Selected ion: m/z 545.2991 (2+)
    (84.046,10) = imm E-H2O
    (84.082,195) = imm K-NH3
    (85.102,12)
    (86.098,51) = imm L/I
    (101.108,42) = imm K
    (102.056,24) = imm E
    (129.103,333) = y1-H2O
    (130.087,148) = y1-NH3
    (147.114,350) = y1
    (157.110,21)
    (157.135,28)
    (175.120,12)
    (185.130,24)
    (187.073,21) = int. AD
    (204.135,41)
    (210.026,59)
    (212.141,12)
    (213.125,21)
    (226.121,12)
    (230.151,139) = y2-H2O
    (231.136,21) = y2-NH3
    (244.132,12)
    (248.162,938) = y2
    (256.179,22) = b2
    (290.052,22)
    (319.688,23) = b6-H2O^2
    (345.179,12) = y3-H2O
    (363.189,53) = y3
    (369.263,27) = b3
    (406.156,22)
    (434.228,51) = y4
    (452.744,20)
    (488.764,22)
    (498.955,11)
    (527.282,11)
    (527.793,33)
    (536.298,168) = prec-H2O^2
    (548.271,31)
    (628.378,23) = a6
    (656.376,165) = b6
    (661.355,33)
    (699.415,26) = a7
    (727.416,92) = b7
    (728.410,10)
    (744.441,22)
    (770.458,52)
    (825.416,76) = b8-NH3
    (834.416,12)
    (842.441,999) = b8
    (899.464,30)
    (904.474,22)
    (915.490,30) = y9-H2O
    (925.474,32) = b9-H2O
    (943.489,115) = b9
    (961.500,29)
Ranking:
1. RVLGTEADTK (confident, 99%)
PTMs: none | Elemental formula: C45H80N14O17 | Theoretical neutral mass: 1088.5826 Da | Precursor error: +1.0 ppm | Cleavages seen: 6 of 9 | Measured neutral mass: 1088.584 Da

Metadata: Digestion was done with trypsin. For these measurements the instrument was Q Exactive.